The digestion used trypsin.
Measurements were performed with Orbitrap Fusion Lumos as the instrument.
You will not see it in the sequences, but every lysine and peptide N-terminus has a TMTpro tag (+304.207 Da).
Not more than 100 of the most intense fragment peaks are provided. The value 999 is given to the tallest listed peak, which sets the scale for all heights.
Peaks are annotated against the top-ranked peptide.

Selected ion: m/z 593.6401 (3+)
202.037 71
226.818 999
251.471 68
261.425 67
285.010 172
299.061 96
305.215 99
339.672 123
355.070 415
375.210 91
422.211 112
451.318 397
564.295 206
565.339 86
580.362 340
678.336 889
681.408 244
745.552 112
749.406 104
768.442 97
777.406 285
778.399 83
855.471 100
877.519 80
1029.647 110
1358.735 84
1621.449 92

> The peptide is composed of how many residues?
It contains 11 residues.

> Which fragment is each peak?
y1 +K = 451.318, y2 +E = 580.362, y3 +T = 681.408, y4 +S = 768.442, y5 +S = 855.471, b3 +SGD = 564.295, b4 +N = 678.336, b5 +V = 777.406, a5 = 749.406, intact tag = 305.215

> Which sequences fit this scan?
SGDNVM[Oxidation]SSTEK
Estimated probability: 99%
Other possibilities: none in contention

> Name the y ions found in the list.
y1, y2, y3, y4 and y5.

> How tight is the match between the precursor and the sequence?
The error is -1.6 ppm relative to the theoretical m/z of 593.6411.

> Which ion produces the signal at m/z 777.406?
The identity of the m/z 777.406 peak is b5: the first 5 residues (SGDNV), charge 1+.